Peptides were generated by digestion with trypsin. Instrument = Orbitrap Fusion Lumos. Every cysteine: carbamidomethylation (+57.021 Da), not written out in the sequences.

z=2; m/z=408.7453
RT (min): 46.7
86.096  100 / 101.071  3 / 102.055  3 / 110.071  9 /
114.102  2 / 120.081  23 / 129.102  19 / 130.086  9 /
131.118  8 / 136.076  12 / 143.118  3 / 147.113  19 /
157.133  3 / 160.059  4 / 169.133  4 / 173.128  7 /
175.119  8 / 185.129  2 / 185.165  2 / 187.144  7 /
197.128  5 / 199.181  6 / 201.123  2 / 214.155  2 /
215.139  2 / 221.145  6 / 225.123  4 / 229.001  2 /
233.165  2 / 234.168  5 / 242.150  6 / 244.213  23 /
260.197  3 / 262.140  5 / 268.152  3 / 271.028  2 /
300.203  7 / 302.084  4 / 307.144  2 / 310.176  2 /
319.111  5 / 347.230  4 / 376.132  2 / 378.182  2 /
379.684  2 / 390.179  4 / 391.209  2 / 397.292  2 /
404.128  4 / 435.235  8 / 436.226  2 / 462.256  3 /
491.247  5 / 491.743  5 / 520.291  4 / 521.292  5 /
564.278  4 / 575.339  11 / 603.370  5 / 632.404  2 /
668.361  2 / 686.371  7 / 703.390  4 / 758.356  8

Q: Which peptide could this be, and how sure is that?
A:
1) LQIDSLK - 99%

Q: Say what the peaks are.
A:
- 86.096: imm L/I
- 129.102: y1-H2O
- 147.113: y1
- 575.339: y5
- 130.086: y1-NH3
- 686.371: y6-NH3
- 242.150: b2
- 347.230: y3
- 225.123: b2-NH3
- 101.071: imm Q
- 462.256: y4
- 260.197: y2
- 214.155: a2

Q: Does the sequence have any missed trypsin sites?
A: No missed cleavages.

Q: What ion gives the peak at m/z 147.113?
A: You are looking at y1 at m/z 147.113, which corresponds to the last residue (K), charge 1+.

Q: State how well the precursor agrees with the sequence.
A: The calculated m/z is 408.7449, so the error is +1.0 ppm.

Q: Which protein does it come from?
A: Uncharacterized protein (EHI_087350, C4LXS8), residues 83 to 89.